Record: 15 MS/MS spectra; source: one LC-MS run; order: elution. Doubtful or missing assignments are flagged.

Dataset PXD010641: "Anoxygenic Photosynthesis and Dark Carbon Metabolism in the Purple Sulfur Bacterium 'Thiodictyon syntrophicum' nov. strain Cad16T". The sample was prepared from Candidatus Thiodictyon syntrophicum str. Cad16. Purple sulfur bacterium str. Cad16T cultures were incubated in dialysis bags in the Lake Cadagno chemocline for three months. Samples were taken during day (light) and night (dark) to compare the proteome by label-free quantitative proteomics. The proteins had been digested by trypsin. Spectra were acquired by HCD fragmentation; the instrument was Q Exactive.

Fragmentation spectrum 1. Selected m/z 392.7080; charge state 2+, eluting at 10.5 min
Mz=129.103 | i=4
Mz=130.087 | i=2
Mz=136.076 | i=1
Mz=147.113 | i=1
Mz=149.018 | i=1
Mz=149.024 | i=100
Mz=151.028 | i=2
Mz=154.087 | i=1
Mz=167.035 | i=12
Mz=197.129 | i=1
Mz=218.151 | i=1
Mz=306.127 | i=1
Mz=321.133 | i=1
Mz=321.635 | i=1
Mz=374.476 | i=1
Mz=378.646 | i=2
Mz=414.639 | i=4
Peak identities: -
Proposed peptide: not identified
Precursor neutral mass: 783.401 Da

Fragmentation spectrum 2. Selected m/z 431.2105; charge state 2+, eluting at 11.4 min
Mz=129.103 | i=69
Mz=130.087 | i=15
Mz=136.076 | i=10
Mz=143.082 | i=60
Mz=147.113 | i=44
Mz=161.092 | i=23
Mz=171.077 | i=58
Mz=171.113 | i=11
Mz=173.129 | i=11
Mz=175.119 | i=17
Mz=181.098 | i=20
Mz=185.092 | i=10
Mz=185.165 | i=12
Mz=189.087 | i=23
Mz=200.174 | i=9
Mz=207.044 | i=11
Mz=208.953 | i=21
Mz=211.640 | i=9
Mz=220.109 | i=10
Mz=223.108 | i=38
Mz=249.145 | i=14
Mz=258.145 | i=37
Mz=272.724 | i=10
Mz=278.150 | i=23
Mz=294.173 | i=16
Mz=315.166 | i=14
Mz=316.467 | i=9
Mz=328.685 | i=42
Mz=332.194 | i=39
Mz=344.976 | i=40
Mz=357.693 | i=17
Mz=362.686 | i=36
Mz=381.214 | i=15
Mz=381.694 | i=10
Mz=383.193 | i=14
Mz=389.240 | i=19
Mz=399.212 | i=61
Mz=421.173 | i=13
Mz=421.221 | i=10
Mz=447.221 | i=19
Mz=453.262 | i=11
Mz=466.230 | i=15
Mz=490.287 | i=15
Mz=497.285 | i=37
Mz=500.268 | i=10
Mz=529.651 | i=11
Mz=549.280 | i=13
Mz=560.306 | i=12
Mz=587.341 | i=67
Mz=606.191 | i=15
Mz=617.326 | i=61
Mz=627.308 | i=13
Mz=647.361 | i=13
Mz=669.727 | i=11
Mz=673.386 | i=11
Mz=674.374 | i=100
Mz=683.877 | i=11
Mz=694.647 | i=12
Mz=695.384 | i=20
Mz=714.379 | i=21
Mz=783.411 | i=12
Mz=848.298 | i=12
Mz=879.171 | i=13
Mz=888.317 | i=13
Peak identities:
m/z 129.103: y1-H2O+
m/z 130.087: y1-NH3+
m/z 147.113: y1+
m/z 181.098: b2-CH4SO+
m/z 258.145: y2-NH3+
m/z 315.166: y3-NH3+
m/z 332.194: y3+
m/z 357.693: y7++
m/z 399.212: prec-CH4SO++
m/z 447.221: y4+
m/z 466.230: b5-CH4SO+
m/z 560.306: y5+
m/z 617.326: y6+
m/z 714.379: y7+
Proposed peptide: M(ox)PGLDGQK [98%]
Chemical formula: C35H60N10O13S
Precursor error: +0.3 ppm
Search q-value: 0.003
Precursor neutral mass: 860.406 Da
Order not fixed by the main ion series: G6-Q7

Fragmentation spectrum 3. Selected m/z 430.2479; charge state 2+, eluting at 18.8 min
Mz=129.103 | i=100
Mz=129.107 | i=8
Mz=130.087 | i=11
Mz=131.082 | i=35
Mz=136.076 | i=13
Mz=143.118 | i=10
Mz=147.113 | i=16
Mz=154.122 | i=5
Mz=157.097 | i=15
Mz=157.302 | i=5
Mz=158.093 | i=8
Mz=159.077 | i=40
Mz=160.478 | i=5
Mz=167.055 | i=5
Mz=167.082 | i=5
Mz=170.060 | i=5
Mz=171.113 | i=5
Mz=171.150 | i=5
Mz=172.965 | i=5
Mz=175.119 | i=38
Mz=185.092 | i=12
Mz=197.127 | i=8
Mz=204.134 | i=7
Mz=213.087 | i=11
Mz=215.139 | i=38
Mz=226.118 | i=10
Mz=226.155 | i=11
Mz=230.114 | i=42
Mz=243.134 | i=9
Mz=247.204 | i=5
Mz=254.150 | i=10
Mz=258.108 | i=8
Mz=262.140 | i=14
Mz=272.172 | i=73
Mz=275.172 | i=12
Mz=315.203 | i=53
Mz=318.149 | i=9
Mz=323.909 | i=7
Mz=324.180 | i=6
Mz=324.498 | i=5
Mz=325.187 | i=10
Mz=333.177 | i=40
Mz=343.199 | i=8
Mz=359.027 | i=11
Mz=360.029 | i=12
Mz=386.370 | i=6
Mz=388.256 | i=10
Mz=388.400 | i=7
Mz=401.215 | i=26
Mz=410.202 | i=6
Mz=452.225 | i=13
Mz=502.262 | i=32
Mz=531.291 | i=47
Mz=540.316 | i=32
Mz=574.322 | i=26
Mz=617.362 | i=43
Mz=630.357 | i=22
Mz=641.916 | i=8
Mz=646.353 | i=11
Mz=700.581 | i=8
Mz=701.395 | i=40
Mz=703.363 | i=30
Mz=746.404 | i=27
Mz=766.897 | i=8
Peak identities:
m/z 129.103: y1-H2O+
m/z 130.087: y1-NH3+
m/z 147.113: y1+
m/z 204.134: y2+
m/z 215.139: a2+
m/z 243.134: b2+
m/z 275.172: y3+
m/z 388.256: y4+
m/z 617.362: y6+
m/z 746.404: y7+
Proposed peptide: IETQLAGK [90%]
Chemical formula: C37H66N10O13
Precursor error: +0.2 ppm
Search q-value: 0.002
Precursor neutral mass: 858.481 Da
Order not fixed by the main ion series: T3-Q4

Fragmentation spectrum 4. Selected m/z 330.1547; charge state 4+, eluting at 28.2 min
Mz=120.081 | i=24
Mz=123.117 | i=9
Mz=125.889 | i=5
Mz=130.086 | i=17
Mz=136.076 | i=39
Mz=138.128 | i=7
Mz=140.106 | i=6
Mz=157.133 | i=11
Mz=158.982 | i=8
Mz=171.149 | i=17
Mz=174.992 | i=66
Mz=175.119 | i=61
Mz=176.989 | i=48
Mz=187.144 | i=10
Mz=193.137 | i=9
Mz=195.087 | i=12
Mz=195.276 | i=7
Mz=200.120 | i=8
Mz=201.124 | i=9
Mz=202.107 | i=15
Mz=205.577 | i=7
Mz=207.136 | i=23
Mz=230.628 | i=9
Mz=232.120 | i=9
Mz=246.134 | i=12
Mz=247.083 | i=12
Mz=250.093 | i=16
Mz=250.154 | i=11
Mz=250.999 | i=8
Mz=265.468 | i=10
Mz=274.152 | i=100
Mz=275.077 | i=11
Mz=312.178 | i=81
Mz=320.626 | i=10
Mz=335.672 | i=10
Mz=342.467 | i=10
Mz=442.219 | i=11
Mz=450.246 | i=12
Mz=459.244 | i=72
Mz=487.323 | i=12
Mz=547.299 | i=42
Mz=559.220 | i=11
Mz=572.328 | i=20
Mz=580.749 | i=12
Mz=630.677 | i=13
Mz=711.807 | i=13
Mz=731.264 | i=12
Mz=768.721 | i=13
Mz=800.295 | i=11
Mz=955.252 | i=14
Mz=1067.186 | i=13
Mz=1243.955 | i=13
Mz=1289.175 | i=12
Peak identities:
m/z 120.081: immonium F
m/z 136.076: immonium Y
m/z 175.119: y1+
m/z 312.178: y2+
m/z 442.219: y3-NH3+
m/z 459.244: y3+
m/z 572.328: y4+
Proposed peptide: DGHYDGTLFHR [85%]; alternatively another sequence or form [15%]
Chemical formula: C58H80N18O18
Precursor error: -0.1 ppm
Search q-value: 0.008
Precursor neutral mass: 1316.590 Da
Order not fixed by the main ion series: D1-T7

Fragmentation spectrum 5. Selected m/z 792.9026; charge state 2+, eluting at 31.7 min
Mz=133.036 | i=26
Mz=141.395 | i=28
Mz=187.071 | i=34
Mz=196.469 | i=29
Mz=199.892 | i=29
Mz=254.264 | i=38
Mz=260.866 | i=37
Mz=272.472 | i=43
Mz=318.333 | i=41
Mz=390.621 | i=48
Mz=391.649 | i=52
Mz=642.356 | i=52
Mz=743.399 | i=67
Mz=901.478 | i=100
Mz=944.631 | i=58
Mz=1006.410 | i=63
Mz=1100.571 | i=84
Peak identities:
m/z 743.399: y7+
m/z 901.478: y9+
m/z 1100.571: y12+
Proposed peptide: VGEQAGAASAPEAAVTR [60%]; alternatively another sequence or form [40%]
Precursor neutral mass: 1583.791 Da

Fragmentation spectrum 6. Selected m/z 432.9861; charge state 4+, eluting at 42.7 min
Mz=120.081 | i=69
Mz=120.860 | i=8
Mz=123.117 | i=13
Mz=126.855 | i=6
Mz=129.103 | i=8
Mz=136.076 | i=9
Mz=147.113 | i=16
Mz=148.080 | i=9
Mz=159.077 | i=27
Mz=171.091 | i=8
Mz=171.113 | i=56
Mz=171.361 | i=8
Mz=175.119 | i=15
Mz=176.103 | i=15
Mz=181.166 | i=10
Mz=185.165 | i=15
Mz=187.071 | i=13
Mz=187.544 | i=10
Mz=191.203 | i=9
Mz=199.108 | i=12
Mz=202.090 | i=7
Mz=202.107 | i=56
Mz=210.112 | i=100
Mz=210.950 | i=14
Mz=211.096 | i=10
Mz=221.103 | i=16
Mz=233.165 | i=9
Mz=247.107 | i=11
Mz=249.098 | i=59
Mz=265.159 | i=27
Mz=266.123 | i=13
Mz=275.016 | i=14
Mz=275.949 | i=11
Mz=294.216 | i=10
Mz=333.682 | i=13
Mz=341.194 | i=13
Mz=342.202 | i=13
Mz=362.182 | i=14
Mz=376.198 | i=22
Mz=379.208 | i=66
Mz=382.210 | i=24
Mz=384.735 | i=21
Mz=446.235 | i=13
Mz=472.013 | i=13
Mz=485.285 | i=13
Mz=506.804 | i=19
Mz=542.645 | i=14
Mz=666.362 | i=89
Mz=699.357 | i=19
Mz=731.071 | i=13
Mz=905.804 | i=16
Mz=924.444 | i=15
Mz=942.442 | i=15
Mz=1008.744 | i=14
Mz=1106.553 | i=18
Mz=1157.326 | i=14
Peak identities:
m/z 129.103: y1-H2O+
m/z 147.113: y1+
m/z 249.098: b2-NH3+
m/z 266.123: b2+
m/z 341.194: y3+
m/z 362.182: b3-NH3+
m/z 379.208: b3+
m/z 699.357: y6+
m/z 924.444: y8-H2O+
m/z 942.442: y8+
Proposed peptide: QHIPVLVNENMIGHK [80%]; alternatively another sequence or form [20%]
Precursor neutral mass: 1727.915 Da

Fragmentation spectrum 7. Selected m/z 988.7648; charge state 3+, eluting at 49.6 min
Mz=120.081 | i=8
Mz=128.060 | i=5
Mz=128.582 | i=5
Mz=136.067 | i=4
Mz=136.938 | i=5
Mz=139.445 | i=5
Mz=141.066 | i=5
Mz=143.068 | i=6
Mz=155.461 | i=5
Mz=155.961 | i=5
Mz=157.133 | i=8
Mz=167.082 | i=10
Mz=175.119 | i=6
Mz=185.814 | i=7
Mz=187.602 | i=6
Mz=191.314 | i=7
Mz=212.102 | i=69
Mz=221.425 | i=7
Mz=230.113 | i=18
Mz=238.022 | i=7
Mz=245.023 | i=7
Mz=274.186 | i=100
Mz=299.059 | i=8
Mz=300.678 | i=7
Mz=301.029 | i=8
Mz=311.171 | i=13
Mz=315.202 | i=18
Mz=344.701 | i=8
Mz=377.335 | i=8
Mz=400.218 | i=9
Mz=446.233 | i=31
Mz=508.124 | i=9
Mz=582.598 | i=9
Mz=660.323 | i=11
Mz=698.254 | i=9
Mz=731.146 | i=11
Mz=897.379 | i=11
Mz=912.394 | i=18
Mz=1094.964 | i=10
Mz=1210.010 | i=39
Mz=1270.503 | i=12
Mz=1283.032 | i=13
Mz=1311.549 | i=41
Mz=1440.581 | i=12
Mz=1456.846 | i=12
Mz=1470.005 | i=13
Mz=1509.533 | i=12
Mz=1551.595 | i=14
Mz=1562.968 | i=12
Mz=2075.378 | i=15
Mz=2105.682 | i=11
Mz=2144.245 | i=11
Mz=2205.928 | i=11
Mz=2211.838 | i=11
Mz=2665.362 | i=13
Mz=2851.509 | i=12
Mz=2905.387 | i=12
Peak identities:
m/z 120.081: immonium F
m/z 141.066: b2-H2O+
m/z 175.119: y1+
m/z 212.102: b3-H2O+
m/z 230.113: b3+
m/z 274.186: y2+
m/z 400.218: b5+
m/z 446.233: y4+
m/z 660.323: y6+
m/z 912.394: y27+++
m/z 1094.964: y21++
m/z 1283.032: y25++
m/z 1311.549: y26++
Proposed peptide: ASAIGFGGDTSTDDGSDHNGSQQVVDGDVR [90%]
Chemical formula: C118H182N38O52
Precursor error: -1.3 ppm
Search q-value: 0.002
Precursor neutral mass: 2963.273 Da
Order not fixed by the main ion series: A1-A3, F6-D9, T10-V24, V25-D26, G27-D28

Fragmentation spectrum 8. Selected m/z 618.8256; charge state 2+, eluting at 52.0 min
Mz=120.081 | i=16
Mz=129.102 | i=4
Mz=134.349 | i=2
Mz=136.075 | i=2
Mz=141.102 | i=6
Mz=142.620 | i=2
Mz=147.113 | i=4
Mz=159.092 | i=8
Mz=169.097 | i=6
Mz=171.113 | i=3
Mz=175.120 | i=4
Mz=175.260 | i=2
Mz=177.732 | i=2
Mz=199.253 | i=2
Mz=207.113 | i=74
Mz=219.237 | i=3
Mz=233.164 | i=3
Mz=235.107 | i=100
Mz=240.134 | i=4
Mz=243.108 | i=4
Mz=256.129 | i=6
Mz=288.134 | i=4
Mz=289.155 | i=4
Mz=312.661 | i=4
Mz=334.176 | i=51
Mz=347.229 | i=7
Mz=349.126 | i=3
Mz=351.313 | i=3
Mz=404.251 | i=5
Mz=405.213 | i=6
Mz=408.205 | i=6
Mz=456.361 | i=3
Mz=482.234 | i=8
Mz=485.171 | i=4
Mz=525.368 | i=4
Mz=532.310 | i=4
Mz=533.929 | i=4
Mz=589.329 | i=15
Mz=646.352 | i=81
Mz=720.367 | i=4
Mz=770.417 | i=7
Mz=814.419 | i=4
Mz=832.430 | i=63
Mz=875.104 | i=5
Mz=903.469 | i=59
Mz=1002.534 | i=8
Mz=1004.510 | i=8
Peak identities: -
Proposed peptide: not identified
Precursor neutral mass: 1235.637 Da

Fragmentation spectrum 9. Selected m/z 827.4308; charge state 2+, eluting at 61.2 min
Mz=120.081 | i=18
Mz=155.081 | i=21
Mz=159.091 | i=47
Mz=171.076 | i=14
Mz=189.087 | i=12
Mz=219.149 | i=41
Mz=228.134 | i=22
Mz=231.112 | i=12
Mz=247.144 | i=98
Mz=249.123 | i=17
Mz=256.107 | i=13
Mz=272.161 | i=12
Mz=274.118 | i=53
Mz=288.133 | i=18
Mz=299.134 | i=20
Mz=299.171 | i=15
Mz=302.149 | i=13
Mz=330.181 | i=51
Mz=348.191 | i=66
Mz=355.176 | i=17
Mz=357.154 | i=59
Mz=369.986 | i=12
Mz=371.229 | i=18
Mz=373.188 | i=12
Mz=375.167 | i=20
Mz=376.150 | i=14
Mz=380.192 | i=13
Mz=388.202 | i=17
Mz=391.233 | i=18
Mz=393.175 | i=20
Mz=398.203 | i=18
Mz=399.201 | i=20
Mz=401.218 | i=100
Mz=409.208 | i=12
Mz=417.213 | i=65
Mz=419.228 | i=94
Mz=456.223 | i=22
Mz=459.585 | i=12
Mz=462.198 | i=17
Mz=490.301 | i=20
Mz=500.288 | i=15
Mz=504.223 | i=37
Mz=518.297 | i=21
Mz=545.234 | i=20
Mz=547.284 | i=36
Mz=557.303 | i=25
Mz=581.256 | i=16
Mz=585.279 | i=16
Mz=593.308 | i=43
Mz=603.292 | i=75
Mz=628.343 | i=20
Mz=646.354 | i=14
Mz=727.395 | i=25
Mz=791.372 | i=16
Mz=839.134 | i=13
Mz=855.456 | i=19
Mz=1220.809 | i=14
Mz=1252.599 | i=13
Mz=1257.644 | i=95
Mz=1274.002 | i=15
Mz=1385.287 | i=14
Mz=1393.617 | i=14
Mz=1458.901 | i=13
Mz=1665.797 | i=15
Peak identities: -
Proposed peptide: unidentified
Precursor neutral mass: 1652.847 Da

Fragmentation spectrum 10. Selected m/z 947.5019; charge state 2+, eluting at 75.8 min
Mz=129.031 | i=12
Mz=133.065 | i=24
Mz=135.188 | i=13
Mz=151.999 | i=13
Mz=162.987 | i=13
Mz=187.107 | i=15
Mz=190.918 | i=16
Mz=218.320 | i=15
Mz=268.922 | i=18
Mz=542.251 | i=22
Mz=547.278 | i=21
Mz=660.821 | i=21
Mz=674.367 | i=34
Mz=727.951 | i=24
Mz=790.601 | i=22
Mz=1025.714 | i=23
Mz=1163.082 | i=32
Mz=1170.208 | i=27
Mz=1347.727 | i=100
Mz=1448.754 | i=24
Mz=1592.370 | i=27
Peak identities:
m/z 547.278: b6+
m/z 674.367: y12++
m/z 1347.727: y12+
m/z 1448.754: y13+
Proposed peptide: ITSGSTPQTAALIDSLYR [60%]; alternatively another sequence or form [40%]
Precursor neutral mass: 1892.989 Da

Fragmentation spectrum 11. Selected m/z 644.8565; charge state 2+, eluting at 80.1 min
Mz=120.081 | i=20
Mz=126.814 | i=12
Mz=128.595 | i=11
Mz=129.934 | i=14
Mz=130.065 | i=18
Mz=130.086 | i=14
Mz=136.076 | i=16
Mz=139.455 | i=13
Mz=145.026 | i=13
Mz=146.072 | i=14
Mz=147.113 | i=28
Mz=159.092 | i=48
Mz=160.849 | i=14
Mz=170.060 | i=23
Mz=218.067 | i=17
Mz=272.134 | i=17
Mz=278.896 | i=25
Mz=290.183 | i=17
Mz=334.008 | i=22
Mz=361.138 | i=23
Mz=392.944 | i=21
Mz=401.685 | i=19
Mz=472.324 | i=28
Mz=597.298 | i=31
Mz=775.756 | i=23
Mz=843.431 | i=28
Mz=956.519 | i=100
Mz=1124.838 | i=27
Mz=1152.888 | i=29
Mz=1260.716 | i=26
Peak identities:
m/z 120.081: immonium F
m/z 130.086: y1-NH3+
m/z 147.113: y1+
m/z 159.092: immonium W
m/z 272.134: b2+
m/z 597.298: b5+
m/z 843.431: b7+
m/z 956.519: b8+
Proposed peptide: RDPLDFVLWK [90%]
Chemical formula: C62H93N15O15
Precursor error: +0.7 ppm
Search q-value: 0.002
Precursor neutral mass: 1287.698 Da
Order not fixed by the main ion series: R1-D2, P3-D5, F6-V7

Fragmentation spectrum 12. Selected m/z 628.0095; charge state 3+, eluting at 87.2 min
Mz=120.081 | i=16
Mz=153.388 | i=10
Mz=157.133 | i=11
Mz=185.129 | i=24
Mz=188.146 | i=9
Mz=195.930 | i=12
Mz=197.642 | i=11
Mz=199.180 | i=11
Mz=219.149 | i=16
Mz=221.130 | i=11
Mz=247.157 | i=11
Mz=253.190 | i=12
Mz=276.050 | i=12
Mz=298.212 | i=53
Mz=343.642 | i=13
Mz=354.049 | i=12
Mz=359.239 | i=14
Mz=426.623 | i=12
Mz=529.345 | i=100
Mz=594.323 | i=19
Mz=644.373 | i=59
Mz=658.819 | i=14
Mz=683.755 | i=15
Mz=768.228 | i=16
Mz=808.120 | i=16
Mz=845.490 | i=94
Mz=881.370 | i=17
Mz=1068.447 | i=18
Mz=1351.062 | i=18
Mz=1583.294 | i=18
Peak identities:
m/z 120.081: immonium F
m/z 199.180: a2+
m/z 298.212: internal LLA
m/z 359.239: y3+
m/z 529.345: y5+
m/z 594.323: b5+
m/z 644.373: y6+
Proposed peptide: LLHTEPFESALDGLLAR [90%]
Chemical formula: C85H136N22O26
Precursor error: +3.7 ppm
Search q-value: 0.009
Precursor neutral mass: 1881.007 Da
Order not fixed by the main ion series: L1-E5, P6-L11, G13-L14, L15-R17

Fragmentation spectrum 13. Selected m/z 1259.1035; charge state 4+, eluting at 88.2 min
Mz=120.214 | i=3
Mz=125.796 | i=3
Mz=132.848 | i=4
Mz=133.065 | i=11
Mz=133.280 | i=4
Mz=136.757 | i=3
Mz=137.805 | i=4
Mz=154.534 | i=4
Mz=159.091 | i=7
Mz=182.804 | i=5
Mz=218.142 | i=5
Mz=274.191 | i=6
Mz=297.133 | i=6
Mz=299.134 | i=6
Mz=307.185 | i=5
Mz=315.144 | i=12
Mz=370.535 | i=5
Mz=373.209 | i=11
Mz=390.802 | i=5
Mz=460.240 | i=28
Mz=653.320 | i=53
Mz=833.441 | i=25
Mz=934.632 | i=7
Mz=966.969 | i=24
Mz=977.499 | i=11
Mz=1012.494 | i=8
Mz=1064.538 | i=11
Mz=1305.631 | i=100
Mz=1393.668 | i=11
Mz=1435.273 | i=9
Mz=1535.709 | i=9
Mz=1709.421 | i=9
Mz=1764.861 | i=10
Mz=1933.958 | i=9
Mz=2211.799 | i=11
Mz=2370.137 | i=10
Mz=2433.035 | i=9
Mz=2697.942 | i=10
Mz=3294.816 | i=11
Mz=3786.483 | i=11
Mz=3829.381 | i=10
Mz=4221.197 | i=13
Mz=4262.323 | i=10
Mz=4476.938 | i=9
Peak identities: -
Proposed peptide: no confident match
Precursor neutral mass: 5032.385 Da

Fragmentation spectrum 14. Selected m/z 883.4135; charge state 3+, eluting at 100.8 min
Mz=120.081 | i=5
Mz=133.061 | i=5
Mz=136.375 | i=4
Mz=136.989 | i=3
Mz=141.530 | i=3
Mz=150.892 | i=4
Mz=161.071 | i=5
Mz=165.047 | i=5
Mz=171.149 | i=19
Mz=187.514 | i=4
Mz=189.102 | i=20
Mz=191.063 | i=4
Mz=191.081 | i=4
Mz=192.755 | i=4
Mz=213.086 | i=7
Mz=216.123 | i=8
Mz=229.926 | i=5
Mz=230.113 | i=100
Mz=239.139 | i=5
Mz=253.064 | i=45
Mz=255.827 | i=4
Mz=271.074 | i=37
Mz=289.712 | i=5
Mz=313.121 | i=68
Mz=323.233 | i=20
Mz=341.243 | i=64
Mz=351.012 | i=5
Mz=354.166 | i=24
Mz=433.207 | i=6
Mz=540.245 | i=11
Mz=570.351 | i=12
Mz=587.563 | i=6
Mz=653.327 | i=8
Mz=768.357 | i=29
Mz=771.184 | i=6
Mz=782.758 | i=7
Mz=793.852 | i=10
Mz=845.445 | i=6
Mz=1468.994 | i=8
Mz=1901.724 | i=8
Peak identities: -
Proposed peptide: no reliable match
Precursor neutral mass: 2647.219 Da

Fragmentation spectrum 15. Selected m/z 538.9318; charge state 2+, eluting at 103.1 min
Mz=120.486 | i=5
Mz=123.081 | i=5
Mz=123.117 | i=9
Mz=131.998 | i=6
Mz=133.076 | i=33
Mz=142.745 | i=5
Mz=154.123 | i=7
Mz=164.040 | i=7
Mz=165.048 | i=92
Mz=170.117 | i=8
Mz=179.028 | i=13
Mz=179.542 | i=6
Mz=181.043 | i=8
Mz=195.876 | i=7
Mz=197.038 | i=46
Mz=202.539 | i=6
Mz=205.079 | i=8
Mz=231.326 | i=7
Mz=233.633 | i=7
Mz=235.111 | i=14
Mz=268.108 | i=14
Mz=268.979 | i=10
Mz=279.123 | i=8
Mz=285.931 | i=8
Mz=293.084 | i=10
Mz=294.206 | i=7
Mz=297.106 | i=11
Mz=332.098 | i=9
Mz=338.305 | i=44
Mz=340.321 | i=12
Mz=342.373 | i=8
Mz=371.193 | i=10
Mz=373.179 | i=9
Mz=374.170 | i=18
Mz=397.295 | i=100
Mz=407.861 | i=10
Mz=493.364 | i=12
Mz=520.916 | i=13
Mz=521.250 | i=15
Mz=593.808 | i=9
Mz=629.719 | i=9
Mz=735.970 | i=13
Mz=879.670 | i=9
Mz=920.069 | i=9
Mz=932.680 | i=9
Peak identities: -
Proposed peptide: no confident match
Precursor neutral mass: 1075.849 Da